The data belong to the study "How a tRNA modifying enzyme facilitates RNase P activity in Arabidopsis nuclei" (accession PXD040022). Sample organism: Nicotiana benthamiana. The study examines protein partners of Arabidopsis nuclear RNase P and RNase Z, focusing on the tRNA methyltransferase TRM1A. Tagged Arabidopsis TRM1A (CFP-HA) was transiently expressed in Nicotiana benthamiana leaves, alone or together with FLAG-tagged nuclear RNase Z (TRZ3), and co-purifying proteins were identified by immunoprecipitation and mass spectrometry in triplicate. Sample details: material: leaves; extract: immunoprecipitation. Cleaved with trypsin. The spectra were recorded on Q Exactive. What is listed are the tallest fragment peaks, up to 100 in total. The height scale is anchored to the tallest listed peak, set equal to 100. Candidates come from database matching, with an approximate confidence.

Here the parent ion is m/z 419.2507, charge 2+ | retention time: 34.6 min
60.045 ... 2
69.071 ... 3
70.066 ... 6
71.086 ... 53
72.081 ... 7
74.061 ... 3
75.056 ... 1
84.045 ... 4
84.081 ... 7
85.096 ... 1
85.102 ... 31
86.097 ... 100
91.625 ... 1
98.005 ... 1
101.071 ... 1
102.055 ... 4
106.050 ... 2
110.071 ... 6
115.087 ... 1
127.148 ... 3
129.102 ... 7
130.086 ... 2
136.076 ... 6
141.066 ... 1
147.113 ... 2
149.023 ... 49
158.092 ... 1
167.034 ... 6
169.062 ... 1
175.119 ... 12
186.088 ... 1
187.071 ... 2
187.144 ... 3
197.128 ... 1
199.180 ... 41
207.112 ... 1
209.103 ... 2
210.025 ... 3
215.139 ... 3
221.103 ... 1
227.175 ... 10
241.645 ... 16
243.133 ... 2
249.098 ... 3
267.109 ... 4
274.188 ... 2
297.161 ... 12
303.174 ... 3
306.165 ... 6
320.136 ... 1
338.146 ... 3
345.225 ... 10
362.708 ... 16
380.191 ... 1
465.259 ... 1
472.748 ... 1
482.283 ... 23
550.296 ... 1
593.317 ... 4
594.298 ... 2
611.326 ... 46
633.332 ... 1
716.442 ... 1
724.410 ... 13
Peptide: IIEHAVR, probability 98%
Modified residues: none | Formula: C37H64N12O10 | Error: +0.0 ppm | Backbone bonds with an ion: 6 of 6 | Observed mass: 836.487 Da | Order taken from the database: none
Ion assignments: imm V at 72.08; imm E-H2O at 84.05; imm L/I at 86.10; imm E at 102.06; imm H at 110.07; y1-NH3+ at 158.09; y1+ at 175.12; a2+ at 199.18; int HA at 209.10; int IE-CO at 215.14; b2+ at 227.18; y4++ at 241.65; int IE at 243.13; int EH-H2O at 249.10; int EH at 267.11; y2+ at 274.19; y5-H2O++ at 297.16; y5++ at 306.17; int EHA-H2O at 320.14; int EHA at 338.15; y3+ at 345.23; y6++ at 362.71; int IEH at 380.19; y4-NH3+ at 465.26; y4+ at 482.28; y5-H2O+ at 593.32; y5-NH3+ at 594.30; y5+ at 611.33; y6+ at 724.41